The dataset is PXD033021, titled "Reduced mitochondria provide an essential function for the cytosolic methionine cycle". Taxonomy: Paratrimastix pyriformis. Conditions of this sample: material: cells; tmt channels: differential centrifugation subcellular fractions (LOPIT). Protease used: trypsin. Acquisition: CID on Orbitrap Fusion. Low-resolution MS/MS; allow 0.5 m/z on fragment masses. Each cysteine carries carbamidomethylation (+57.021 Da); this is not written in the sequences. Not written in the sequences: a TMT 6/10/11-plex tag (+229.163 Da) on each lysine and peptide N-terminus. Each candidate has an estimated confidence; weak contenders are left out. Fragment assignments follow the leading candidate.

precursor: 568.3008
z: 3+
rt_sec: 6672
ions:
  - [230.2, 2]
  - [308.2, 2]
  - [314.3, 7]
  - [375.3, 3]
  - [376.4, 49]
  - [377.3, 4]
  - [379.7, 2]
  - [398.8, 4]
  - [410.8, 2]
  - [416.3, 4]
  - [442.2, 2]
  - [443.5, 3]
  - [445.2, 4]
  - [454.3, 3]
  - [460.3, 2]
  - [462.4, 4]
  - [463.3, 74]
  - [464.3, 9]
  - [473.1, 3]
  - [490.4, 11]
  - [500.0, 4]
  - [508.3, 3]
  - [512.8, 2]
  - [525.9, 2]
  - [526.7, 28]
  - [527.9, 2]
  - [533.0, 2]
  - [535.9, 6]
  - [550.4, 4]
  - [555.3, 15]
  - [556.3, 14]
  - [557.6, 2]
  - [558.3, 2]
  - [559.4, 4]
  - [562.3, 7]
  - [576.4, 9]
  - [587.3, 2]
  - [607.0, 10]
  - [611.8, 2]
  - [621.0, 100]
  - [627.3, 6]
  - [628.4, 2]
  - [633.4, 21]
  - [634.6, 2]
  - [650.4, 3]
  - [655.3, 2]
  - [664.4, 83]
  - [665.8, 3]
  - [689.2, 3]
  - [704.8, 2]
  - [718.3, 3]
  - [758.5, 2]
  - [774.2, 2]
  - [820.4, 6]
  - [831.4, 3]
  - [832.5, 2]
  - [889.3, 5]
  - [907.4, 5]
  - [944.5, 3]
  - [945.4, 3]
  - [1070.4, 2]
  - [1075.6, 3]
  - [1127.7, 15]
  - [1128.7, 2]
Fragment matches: {"621.0": "b9^2+", "664.4": "b10^2+", "463.3": "y2", "376.4": "y1", "526.7": "b7-H2O^2+", "633.4": "y4", "555.3": "b8-H2O^2+", "1127.7": "b8", "576.4": "y3", "464.3": "y2 13C", "820.4": "b5", "535.9": "b7^2+", "907.4": "b6", "377.3": "y1 13C", "416.3": "b2", "398.8": "y5^2+", "454.3": "b6^2+", "634.6": "y4 13C", "442.2": "y6^2+", "1128.7": "b8 13C", "655.3": "b10-H2O^2+", "1070.4": "b7", "410.8": "b5^2+"}
Ranked matches:
1. ADSWMSYGISK 0.99
PTMs: only the fixed ones
Chemical formula: C71[13C]8H121N15[15N]2O22S
Precursor mass error: +0.2 ppm
Taxon: Paratrimastix pyriformis
Neutral mass: 1701.881 Da
Specificity: one end was not made by the enzyme